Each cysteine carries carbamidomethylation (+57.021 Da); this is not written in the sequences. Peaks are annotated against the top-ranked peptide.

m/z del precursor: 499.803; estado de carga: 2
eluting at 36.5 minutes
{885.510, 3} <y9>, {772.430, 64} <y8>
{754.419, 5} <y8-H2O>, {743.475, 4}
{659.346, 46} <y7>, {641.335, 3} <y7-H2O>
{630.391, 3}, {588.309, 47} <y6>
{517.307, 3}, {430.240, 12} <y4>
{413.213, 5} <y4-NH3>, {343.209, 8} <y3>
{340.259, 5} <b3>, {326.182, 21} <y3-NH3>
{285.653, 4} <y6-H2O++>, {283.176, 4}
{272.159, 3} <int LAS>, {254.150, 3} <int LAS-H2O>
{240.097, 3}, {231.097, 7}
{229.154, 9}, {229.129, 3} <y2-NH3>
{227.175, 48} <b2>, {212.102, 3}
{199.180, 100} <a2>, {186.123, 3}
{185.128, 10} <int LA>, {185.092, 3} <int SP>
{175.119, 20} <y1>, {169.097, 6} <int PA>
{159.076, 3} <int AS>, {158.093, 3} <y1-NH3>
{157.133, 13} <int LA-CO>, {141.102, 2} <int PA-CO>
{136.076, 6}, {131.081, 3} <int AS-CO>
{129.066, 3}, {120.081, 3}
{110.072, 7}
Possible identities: {"LILASASPAR": "99%"}
PTMs: none | Bonds covered: 7 of 9 | Taxon: Synechococcus elongatus | Neutral mass: 997.591 Da | Residues whose order the peaks leave open: S5-A6, P8-A9

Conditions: Taxonomy: Synechococcus elongatus PCC 7942 = FACHB-805. Conditions of this sample: strain: PCC 7942; material: isolated thylakoid membranes; genotype: wild type; medium: BG11; treatment: growth light (40 µmol photons m-2 s-1); time: 14 days. Protease used: trypsin. The measurements were made on Q Exactive.